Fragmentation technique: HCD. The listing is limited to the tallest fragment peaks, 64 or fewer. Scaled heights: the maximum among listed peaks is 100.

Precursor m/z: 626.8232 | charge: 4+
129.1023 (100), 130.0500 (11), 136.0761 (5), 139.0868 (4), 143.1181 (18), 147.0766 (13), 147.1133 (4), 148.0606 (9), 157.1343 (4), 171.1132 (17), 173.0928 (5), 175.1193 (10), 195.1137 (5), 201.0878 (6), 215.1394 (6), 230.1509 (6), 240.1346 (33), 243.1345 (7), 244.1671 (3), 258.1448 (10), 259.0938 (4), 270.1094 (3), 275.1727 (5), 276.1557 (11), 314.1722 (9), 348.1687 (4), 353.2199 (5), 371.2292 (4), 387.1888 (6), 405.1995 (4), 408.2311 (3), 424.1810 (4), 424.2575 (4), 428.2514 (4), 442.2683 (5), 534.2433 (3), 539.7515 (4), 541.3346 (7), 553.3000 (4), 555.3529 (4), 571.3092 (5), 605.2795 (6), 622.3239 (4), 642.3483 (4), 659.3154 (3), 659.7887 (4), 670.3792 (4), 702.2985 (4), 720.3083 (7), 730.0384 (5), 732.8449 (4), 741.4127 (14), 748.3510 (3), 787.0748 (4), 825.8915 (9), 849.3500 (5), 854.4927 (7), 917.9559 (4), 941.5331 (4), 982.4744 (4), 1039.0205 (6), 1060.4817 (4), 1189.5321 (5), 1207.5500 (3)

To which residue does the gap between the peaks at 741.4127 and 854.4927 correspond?
A difference of 113.0800 is observed; it matches leucine or isoleucine (L/I), residue mass 113.0841.

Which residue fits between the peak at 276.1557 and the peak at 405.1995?
Subtraction gives 129.0438, which matches the residue mass of glutamate (E) (129.0426).

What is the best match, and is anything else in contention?
1. VAEKLEALSVKEETKEDAEEKQ(deam) (confidence 99%)

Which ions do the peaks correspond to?
148.0606 [y1] | 276.1557 [y2] | 405.1995 [y3] | 534.2433 [y4] | 605.2795 [y5] | 720.3083 [y6] | 849.3500 [y7] | 539.7515 [y9²⁺] | 1207.5500 [y10] | 732.8449 [y12²⁺] | 825.8915 [y14²⁺] | 917.9559 [y16²⁺] | 982.4744 [y17²⁺] | 1039.0205 [y18²⁺] | 171.1132 [b2] | 428.2514 [b4] | 541.3346 [b5] | 670.3792 [b6] | 741.4127 [b7] | 854.4927 [b8] | 941.5331 [b9] | 130.0500 [y1-H2O] | 258.1448 [y2-H2O] | 387.1888 [y3-H2O] | 702.2985 [y6-H2O] | 1060.4817 [y9-H2O] | 1189.5321 [y10-H2O] | 659.7887 [y11-H2O²⁺] | 143.1181 [a2] | 622.3239 [parent-H2O⁴⁺] | 314.1722 [internal-LEA] | 353.2199 [internal-EKL-H2O] | 371.2292 [internal-EKL] | 442.2683 [internal-AEKL]

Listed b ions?
b2, b4, b5, b6, b7, b8 and b9.

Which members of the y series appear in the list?
y1, y2, y3, y4, y5, y6, y7, y9, y10, y12, y14, y16, y17 and y18.

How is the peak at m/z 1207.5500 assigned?
The peak at m/z 1207.5500 is y10: the last 10 residues (ETKEDAEEKQ), charge 1+.